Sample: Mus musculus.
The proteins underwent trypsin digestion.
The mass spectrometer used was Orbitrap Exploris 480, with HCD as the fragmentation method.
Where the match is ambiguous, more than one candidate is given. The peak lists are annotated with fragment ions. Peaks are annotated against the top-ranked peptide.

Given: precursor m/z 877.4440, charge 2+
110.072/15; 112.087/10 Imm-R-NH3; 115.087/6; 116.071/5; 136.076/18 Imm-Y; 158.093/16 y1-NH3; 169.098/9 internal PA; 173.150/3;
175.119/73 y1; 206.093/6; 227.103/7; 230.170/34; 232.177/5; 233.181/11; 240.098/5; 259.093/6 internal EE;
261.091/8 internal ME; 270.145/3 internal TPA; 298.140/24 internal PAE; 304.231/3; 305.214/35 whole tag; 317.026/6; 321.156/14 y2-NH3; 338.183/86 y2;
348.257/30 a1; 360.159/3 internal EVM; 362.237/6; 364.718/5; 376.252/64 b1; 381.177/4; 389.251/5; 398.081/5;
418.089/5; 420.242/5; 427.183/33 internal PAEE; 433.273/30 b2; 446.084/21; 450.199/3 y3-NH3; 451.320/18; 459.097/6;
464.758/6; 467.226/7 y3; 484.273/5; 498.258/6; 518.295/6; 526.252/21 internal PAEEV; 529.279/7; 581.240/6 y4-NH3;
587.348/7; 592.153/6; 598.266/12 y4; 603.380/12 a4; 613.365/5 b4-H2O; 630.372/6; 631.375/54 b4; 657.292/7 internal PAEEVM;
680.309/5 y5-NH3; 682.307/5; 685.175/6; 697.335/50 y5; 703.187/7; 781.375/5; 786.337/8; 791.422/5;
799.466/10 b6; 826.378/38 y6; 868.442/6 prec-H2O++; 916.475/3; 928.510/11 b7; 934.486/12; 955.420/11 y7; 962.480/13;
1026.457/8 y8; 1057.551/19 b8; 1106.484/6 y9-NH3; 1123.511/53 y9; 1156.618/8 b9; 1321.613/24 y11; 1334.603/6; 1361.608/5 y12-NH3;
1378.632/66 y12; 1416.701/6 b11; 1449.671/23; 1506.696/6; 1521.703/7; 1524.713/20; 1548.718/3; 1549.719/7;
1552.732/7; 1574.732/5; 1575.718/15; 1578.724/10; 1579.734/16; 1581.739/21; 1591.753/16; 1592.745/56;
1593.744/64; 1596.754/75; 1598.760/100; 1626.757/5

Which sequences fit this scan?
  [+304.2071]-AGPTPAEEVMEYR [firm, 99%]

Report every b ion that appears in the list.
b1, b2, b4, b6, b7, b8, b9 and b11.

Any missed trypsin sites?
None.

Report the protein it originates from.
Symplekin (Sympk, Q80X82), residues 1197 to 1209.